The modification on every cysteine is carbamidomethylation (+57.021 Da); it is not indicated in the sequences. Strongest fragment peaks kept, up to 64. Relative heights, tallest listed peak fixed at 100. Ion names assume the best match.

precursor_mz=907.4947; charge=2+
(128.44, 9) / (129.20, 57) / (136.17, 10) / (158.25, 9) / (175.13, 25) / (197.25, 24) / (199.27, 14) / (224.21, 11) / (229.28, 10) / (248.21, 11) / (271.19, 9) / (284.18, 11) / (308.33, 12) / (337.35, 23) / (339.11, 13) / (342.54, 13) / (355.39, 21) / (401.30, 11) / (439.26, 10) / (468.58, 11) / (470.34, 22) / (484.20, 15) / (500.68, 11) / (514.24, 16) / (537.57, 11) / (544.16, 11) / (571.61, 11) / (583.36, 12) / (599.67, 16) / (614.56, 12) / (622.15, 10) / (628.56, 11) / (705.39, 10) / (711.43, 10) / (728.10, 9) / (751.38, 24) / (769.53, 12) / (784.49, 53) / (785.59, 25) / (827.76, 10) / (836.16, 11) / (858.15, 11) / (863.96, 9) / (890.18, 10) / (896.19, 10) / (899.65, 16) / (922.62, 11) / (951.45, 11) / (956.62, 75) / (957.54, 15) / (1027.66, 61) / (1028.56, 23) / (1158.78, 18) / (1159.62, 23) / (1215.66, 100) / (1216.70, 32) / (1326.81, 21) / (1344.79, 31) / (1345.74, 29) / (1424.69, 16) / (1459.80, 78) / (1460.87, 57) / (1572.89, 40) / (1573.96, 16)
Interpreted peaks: y12 1215.66, y14 1459.80, y9 956.62, y10 1027.66, y14 M+1 1460.87, y7 784.49, y15 1572.89, y12 M+1 1216.70, y13 1344.79, y13 M+1 1345.74, y1 175.13, y7 M+1 785.59, y10 M+1 1028.56, b3-H2O 337.35, b4 470.34, b3 355.39, y11 1158.78, y15 M+1 1573.96, y8 899.65, y9 M+1 957.54, b7-H2O 769.53, y3 401.30, b2-H2O 224.21, y2-NH3 271.19, y1-NH3 158.25
Match: KLLDEGMAGDNVGLLLR
Posterior probability: 0.99
Modifications: none; Molecular formula: C78H136N22O25S; Calculated mass: 1812.9768 Da; Explained intensity: 60%; Cleavages seen: 11 of 16; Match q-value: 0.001; Order taken from the database: K1-L2, N11-L14

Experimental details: Sample organism: Synechococcus sp. Culture supernatants filtered (0.22 µm) and TCA-precipitated; cell pellets in LDS buffer; short SDS-PAGE, in-gel trypsin digestion; nanoLC (Ultimate 3000) Orbitrap Fusion MS/MS; MaxQuant LFQ. Sample details: strain: WH7803; genotype: wild type; medium: ASW medium. The enzyme used for digestion was trypsin. The instrument in this experiment was Orbitrap Fusion; ions were fragmented by HCD. Fragments were measured at unit resolution, so match them within 0.5 m/z.